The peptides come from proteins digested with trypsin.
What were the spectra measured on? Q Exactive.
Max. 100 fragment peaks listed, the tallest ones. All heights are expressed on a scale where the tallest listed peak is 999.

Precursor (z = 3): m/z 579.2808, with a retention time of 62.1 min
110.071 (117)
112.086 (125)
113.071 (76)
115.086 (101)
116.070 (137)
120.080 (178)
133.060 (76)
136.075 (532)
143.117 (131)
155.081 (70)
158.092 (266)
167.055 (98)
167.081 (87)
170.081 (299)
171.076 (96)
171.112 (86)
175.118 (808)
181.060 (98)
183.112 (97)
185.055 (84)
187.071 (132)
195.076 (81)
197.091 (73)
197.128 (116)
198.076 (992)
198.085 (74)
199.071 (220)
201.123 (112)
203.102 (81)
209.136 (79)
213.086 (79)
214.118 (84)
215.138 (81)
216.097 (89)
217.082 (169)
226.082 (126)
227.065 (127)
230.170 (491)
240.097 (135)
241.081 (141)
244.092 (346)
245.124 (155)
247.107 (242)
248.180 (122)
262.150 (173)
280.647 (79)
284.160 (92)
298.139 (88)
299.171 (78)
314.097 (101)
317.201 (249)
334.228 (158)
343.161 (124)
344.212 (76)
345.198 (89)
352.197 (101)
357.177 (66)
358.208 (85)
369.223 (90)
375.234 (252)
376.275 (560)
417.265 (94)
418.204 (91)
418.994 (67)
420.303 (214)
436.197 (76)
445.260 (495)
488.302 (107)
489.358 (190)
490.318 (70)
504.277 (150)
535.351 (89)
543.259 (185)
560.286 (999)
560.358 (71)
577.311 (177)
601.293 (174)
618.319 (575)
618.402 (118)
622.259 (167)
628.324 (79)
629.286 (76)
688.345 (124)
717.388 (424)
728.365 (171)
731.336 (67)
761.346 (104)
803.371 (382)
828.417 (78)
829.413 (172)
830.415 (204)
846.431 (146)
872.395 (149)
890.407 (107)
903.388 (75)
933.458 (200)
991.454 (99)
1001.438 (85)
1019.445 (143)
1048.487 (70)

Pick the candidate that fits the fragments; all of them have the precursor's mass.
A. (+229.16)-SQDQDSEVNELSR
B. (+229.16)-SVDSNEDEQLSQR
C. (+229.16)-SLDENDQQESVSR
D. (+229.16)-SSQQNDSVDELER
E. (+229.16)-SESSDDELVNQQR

Chosen: A ((+229.16)-SQDQDSEVNELSR).

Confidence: secure
Peaks accounted for:
112.086  R-NH3 immonium
158.092  y1-NH3
175.118  y1
230.170  tag ion
245.124  y2-NH3
262.150  y2
317.201  b1
343.161  int(EVN)
357.177  int(NEL)
358.208  y3-NH3
375.234  y3
417.265  a2
445.260  b2
504.277  y4
543.259  b3-NH3
560.286  b3
601.293  y5-NH3
618.319  y5
688.345  b4
717.388  y6
803.371  b5
828.417  y7-H2O
846.431  y7
872.395  b6-H2O
890.407  b6
933.458  y8
991.454  a7
1001.438  b7-H2O
1019.445  b7
1048.487  y9